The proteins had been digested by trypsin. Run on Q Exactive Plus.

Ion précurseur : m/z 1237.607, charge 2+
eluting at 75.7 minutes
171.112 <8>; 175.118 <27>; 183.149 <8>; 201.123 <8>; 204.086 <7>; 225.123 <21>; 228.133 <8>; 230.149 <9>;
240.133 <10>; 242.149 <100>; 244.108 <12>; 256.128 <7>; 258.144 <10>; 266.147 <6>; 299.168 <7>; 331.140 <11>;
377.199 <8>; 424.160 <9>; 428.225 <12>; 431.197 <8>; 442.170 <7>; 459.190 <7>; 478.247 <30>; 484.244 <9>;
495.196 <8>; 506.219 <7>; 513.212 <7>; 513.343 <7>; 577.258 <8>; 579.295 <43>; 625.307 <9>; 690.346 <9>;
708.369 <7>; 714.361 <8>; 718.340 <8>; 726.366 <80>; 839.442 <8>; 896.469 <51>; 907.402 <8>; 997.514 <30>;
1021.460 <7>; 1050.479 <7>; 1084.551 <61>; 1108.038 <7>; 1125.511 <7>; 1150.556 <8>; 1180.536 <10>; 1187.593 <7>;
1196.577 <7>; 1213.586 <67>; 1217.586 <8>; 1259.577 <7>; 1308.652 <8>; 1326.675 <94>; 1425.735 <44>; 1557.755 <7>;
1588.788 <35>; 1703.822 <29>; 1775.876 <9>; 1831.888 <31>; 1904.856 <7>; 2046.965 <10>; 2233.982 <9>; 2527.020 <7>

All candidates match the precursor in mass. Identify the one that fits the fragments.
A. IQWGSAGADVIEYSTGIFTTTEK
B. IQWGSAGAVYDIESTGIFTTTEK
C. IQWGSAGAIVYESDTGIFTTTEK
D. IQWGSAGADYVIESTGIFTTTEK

D

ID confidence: very strong
Annotation:
mz,ion
171.112,internal GI
225.123,b2-NH3
242.149,b2
244.108,internal WG
258.144,y2-H2O
331.140,internal WGS
377.199,y3
428.225,b3
478.247,y4
579.295,y5
625.307,b6-H2O
726.366,y6
839.442,y7
896.469,y8
997.514,y9
1084.551,y10
1108.038,y21-H2O++
1196.577,y11-NH3
1213.586,y11
1308.652,y12-H2O
1326.675,y12
1425.735,y13
1588.788,y14
1703.822,y15
1831.888,y17
2046.965,y20